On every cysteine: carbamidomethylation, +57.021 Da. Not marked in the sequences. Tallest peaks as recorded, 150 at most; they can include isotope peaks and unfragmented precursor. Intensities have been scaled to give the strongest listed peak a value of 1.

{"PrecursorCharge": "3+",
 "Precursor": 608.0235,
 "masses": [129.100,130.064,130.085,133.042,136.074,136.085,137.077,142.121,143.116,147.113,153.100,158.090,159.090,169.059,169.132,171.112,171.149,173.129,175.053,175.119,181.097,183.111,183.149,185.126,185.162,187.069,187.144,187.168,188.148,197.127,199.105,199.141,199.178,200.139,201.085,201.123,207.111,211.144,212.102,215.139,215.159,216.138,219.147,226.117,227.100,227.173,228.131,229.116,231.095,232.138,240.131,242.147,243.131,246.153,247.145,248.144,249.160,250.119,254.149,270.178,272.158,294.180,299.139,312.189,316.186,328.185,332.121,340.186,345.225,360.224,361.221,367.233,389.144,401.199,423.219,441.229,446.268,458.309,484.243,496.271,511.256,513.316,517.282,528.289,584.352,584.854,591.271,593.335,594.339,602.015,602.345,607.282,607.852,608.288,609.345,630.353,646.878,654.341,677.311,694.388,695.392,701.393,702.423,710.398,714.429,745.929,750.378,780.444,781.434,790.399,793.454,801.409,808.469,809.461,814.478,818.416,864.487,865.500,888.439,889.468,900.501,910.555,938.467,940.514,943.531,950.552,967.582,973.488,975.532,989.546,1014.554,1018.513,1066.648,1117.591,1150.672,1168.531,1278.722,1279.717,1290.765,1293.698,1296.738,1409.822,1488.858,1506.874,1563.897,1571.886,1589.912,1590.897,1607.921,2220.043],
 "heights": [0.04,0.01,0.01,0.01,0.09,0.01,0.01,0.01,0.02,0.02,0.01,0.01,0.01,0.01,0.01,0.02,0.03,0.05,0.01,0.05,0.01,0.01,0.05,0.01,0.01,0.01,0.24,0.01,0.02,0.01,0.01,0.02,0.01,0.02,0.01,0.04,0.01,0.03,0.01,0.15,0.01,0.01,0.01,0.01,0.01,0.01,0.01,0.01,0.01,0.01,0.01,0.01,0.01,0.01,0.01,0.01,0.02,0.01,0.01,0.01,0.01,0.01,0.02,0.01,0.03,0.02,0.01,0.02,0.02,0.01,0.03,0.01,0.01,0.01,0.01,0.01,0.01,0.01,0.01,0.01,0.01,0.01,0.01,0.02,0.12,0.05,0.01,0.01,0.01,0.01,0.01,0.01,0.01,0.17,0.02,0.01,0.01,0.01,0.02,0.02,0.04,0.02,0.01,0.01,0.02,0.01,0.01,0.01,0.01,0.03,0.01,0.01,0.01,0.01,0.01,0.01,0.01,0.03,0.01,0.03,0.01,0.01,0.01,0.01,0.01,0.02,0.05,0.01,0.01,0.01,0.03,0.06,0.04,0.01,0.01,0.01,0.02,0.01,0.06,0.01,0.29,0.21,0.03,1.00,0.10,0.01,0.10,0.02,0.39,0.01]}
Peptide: TLTPLETVGLLRPQGAR (confidence 0.99)
Molecular formula: C80H140N24O24
Precursor error: +0.8 ppm
Share of listed intensity explained: 66%
Backbone bonds with an ion: 11 of 16
Order not shown by the fragments: T1-L2, L10-R12, P13-G15
Fragment ions: y1+ (175.12) | y2+ (246.15) | y5+ (528.29) | y8+ (910.56) | y9+ (967.58) | y10+ (1066.65) | y11++ (584.35) | y12+ (1296.74) | y13+ (1409.82) | y14+ (1506.87) | y15+ (1607.92) | b2+ (215.14) | b3+ (316.19) | y1-NH3+ (158.09) | y7-NH3+ (780.44) | y9-NH3+ (950.55) | y11-NH3+ (1150.67) | y12-H2O+ (1278.72) | y14-H2O+ (1488.86) | y15-H2O+ (1589.91) | b2-H2O+ (197.13) | a2+ (187.14) | parent-H2O+++ (602.02) | internal GL (171.11) | internal TV-CO (173.13) | internal TV-H2O (183.11) | internal PL-CO (183.15) | internal TV (201.12) | internal PL (211.14) | internal PQ (226.12) | internal LL (227.17) | internal PLE (340.19) | a2+ isotope (188.15) | y11++ isotope (584.85) | parent-H2O+++ isotope (602.35) | y12-H2O+ isotope (1279.72)

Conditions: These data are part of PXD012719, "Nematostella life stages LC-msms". The sample analysed here came from Nematostella vectensis. Proteolysis was carried out with trypsin. The mass spectrometer used for acquisition was Q Exactive. These are deconvoluted peaks, so an ion of higher charge, the precursor included, can appear at its 1+ m/z.